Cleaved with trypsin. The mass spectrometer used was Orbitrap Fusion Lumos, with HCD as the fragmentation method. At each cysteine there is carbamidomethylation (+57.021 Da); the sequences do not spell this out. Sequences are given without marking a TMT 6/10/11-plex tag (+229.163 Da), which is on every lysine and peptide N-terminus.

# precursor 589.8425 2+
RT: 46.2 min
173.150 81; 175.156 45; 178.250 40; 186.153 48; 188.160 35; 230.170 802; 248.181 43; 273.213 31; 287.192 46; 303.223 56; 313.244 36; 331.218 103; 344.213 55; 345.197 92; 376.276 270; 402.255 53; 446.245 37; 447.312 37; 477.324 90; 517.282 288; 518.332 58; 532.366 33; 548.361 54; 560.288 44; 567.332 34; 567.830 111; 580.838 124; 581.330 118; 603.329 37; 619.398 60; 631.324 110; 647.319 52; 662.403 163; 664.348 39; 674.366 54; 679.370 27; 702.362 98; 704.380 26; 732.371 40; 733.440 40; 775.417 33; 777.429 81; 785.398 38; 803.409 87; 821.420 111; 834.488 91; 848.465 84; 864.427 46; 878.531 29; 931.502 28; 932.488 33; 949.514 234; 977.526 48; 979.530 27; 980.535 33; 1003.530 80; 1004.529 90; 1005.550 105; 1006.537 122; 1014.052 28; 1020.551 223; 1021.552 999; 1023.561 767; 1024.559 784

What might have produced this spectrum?
TADNATK - 0.99

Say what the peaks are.
376.276: y1 +K; 477.324: y2 +T; 548.361: y3 +A; 662.403: y4 +N; 777.429: y5 +D; 848.465: y6 +A; 331.218: b1 +T; 402.255: b2 +A; 517.282: b3 +D; 631.324: b4 +N; 702.362: b5 +A; 803.409: b6 +T; 785.398: b6-H2O; 303.223: a1; 603.329: a4; 674.366: a5; 775.417: a6; 580.838: p-H2O++; 581.330: p-NH3++; 230.170: tag ion

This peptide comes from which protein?
RNA transcription, translation and transport factor protein (RTRAF, Q9Y224, Homo sapiens), residues 109 to 115.

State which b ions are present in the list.
b1, b2, b3, b4, b5 and b6.

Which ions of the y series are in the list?
y1, y2, y3, y4, y5 and y6.

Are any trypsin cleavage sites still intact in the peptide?
No.